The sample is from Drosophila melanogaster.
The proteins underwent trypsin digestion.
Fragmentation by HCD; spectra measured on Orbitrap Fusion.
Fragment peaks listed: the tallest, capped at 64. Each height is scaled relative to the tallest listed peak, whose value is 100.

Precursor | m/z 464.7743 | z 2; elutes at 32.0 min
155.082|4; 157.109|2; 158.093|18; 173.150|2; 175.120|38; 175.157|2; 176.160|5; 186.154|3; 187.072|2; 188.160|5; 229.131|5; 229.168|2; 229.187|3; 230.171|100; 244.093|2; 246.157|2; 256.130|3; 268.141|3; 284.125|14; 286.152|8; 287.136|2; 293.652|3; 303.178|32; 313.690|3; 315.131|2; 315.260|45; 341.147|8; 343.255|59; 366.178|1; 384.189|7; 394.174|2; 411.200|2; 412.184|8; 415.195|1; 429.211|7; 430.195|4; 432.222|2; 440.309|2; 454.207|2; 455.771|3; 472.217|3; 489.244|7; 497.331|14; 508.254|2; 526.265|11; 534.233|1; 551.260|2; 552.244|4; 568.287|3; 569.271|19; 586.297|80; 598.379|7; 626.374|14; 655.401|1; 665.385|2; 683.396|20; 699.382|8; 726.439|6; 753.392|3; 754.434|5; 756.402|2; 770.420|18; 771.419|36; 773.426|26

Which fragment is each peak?
internal-PG (155.082), y1-H2O (157.109), y1-NH3 (158.093), y1 (175.120), internal-GE (187.072), y2-NH3 (229.131), whole tag (230.171), internal-GEG (244.093), y2 (246.157), internal-PGE (284.125), y3-NH3 (286.152), y6++ (293.652), y3 (303.178), internal-GEGA (315.131), a1 (315.260), internal-PGEG (341.147), b1 (343.255), internal-PGEGA (412.184), y4-NH3 (415.195), y4 (432.222), b2 (440.309), parent-H2O++ (455.771), y5-NH3 (472.217), y5 (489.244), b3 (497.331), y6-H2O (568.287), y6-NH3 (569.271), y6 (586.297), a4 (598.379), b4 (626.374), a5 (655.401), b5-H2O (665.385), b5 (683.396), a6 (726.439), b6 (754.434)

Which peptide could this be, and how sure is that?
(tmt)-LPGEGAR (very strong)

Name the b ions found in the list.
b1, b2, b3, b4, b5 and b6.

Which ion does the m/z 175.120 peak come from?
The peak at m/z 175.120 is y1: the last residue (R), charge 1+.